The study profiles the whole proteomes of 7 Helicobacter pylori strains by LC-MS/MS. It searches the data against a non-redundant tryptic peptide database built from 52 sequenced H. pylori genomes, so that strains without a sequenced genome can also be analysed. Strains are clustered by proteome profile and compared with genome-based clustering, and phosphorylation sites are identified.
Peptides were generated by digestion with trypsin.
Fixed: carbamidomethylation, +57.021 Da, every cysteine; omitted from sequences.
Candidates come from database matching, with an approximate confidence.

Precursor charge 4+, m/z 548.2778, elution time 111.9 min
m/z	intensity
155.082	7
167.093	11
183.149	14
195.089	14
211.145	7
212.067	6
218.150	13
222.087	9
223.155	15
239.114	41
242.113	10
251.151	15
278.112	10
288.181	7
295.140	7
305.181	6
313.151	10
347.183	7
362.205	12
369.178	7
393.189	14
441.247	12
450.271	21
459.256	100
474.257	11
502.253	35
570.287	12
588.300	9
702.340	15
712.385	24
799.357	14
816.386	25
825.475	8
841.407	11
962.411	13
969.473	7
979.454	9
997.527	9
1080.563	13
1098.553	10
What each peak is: 155.082 int(PG) | 183.149 int(PI-CO) | 211.145 int(PI) | 218.150 y2 | 223.155 a2 | 242.113 int(PGS) | 251.151 b2 | 278.112 int(YN) | 305.181 y3 | 313.151 int(PGSA) | 347.183 b3-H2O | 362.205 y4 | 441.247 y5-H2O | 459.256 y5 | 474.257 a4 | 502.253 b4 | 570.287 y6-H2O | 588.300 y6 | 702.340 y7 | 712.385 b6 | 799.357 y8-NH3 | 816.386 y8 | 825.475 b7 | 962.411 y9-NH3 | 979.454 y9 | 997.527 b9 | 1080.563 b10-H2O
Sequences that fit:
* HINHPIIGDTLYNNEPGSAK	secure, 99%
Elemental formula: C96H148N28O31 | Matched intensity: 72%